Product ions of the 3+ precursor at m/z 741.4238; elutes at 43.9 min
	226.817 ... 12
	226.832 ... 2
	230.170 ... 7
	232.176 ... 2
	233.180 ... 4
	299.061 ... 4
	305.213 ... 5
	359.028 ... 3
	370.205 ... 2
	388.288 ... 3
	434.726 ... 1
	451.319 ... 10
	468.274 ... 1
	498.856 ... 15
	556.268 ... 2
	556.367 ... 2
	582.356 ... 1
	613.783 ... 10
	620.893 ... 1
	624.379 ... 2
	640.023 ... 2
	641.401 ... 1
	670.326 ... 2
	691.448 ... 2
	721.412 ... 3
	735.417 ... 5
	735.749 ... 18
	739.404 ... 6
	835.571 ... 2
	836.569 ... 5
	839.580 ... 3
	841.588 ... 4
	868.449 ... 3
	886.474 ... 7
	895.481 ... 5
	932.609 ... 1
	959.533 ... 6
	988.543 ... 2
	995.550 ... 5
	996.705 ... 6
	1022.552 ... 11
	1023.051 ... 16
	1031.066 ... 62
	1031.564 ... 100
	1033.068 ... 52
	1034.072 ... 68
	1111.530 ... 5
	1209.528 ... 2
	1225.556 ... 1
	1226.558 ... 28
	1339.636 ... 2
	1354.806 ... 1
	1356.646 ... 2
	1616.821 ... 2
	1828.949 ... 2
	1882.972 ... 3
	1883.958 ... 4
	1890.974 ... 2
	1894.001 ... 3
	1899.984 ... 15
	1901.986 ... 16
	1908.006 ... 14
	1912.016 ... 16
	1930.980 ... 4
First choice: (tmtpro)-YRDENEDLK(tmtpro)K(tmtpro) (prob. 99%)
PTMs: a TMTpro tag on the N-terminus, a TMTpro tag on K9 and a TMTpro tag on K10
Calculated monoisotopic mass: 2221.2524 Da
Intensity explained: 23%
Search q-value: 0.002
From protein: Uncharacterized protein (Bd2687, Q6MJT1)
Location: 204-213
Organism: Bdellovibrio bacteriovorus
Measured neutral mass: 2221.250 Da
Order taken from the database: none
Ion assignments: 451.319 y1, 996.705 y3, 498.856 y3^2+, 556.367 y4^2+, 620.893 y5^2+, 1354.806 y6, 468.274 b1, 624.379 b2, 739.404 b3, 370.205 b3^2+, 868.449 b4, 434.726 b4^2+, 1111.530 b6, 556.268 b6^2+, 1226.558 b7, 613.783 b7^2+, 1339.636 b8, 670.326 b8^2+, 886.474 b9^2+, 1209.528 b7-17, 735.417 p-18^3+, 735.749 p-17^3+, 305.213 whole tag

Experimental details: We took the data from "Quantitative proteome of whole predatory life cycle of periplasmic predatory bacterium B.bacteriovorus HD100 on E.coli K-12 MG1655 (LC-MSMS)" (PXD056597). Organism of origin: Bdellovibrio bacteriovorus HD100. Recorded for this sample: strain: HD100 and K-12 MG1655; material: cell pellet; genotype: wild type; medium: Ca/HEPES buffer. Enzyme: trypsin. The mass spectrometer was Orbitrap Fusion Lumos.